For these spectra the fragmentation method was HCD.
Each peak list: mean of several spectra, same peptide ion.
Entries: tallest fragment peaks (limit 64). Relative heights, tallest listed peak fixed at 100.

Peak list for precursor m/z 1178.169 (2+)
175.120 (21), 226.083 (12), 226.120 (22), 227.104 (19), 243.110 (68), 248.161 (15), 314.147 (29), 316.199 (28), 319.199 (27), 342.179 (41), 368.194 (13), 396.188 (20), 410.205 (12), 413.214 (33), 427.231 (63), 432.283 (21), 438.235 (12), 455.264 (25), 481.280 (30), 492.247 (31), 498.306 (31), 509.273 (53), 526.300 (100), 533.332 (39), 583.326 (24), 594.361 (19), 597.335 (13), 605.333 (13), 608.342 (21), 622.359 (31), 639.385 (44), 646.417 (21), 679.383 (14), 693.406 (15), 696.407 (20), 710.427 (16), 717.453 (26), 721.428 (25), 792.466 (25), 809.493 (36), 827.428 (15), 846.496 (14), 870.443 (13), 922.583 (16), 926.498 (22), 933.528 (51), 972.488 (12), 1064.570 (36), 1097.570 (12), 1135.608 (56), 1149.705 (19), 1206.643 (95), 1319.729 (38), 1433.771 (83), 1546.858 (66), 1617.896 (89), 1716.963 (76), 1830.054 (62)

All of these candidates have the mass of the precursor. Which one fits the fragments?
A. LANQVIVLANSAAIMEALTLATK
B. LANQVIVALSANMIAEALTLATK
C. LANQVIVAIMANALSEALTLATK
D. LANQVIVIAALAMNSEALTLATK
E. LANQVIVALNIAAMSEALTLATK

Candidate E: LANQVIVALNIAAMSEALTLATK.

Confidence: 99%
Labelled peaks: 526.300 [b5] | 1206.643 [y12] | 1617.896 [y16] | 1433.771 [y14] | 1716.963 [y17] | 243.110 [internal NQ] | 1546.858 [y15] | 427.231 [b4] | 1830.054 [y18] | 1135.608 [y11] | 509.273 [b5-NH3] | 933.528 [y9] | 639.385 [b6] | 342.179 [internal NQV] | 533.332 [y5] | 1319.729 [y13] | 1064.570 [y10] | 809.493 [b8] | 413.214 [internal ANQV] | 622.359 [b6-NH3] | 498.306 [a5] | 314.147 [internal ANQ] | 319.199 [y3] | 717.453 [y7] | 455.264 [internal NQVI] | 721.428 [b7-NH3] | 792.466 [b8-NH3] | 432.283 [y4] | 646.417 [y6] | 1149.705 [b11] | 922.583 [b9] | 248.161 [y2] | 846.496 [y8] | 410.205 [b4-NH3]